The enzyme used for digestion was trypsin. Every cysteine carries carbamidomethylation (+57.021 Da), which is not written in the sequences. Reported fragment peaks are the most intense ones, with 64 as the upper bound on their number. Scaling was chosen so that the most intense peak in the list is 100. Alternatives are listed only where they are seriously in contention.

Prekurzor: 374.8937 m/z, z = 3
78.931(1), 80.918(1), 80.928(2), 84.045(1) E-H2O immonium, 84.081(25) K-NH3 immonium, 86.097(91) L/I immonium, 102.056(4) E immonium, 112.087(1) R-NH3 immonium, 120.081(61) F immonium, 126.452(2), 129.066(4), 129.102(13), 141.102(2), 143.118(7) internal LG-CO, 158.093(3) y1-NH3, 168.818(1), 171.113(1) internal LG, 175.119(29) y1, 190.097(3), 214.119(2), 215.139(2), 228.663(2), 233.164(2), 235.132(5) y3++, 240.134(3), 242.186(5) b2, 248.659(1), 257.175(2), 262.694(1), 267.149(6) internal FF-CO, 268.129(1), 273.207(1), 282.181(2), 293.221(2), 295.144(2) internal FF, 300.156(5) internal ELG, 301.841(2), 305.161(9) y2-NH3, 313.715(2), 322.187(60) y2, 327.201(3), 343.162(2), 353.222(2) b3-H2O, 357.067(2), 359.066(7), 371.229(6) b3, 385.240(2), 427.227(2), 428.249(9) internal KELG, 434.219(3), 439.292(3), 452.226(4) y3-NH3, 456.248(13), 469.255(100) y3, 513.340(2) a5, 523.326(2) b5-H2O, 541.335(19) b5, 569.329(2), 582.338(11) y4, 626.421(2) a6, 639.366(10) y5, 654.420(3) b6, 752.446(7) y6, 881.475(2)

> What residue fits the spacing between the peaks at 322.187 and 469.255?
The gap equals 147.068 and corresponds to phenylalanine (F), which has a residue mass of 147.068.

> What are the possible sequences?
LKELGLFFR (0.99)

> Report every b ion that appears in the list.
b2, b3, b5 and b6.